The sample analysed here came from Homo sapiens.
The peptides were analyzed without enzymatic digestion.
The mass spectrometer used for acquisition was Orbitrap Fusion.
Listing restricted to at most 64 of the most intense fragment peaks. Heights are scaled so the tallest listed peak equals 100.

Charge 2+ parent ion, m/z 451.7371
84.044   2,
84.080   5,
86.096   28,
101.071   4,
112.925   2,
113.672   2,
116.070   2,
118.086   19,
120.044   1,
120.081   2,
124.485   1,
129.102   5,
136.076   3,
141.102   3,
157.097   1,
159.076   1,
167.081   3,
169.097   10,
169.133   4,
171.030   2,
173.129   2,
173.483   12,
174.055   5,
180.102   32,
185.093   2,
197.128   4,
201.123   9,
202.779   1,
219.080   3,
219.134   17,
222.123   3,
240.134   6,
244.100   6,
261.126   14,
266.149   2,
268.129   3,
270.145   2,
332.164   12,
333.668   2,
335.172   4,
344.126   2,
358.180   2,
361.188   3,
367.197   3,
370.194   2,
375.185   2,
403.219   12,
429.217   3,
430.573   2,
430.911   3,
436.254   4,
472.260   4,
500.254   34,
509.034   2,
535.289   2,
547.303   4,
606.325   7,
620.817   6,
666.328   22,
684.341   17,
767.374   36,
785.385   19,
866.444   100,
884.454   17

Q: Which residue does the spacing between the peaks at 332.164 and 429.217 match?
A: Spacing 97.053 -> proline (P), residue mass 97.053.

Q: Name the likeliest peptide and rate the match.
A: LM(+15.99)APAPSTV (0.99)

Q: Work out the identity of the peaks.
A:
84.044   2 n/a,
84.080   5 n/a,
86.096   28 immonium L/I,
101.071   4 n/a,
112.925   2 n/a,
113.672   2 n/a,
116.070   2 n/a,
118.086   19 y1,
120.044   1 n/a,
120.081   2 n/a,
124.485   1 n/a,
129.102   5 n/a,
136.076   3 n/a,
141.102   3 int AP-CO,
157.097   1 int PS-CO,
159.076   1 n/a,
167.081   3 int PS-H2O,
169.097   10 int AP,
169.133   4 n/a,
171.030   2 n/a,
173.129   2 n/a,
173.483   12 n/a,
174.055   5 n/a,
180.102   32 n/a,
185.093   2 int PS,
197.128   4 b2-CH4SO,
201.123   9 y2-H2O,
202.779   1 n/a,
219.080   3 int M(+15.99)A,
219.134   17 y2,
222.123   3 n/a,
240.134   6 int APA,
244.100   6 n/a,
261.126   14 b2,
266.149   2 int PAP,
268.129   3 n/a,
270.145   2 n/a,
332.164   12 b3,
333.668   2 n/a,
335.172   4 n/a,
344.126   2 n/a,
358.180   2 n/a,
361.188   3 n/a,
367.197   3 n/a,
370.194   2 n/a,
375.185   2 n/a,
403.219   12 y4,
429.217   3 b4,
430.573   2 n/a,
430.911   3 n/a,
436.254   4 b5-CH4SO,
472.260   4 a5,
500.254   34 b5,
509.034   2 n/a,
535.289   2 n/a,
547.303   4 n/a,
606.325   7 n/a,
620.817   6 n/a,
666.328   22 b7-H2O,
684.341   17 b7,
767.374   36 b8-H2O,
785.385   19 b8,
866.444   100 n/a,
884.454   17 n/a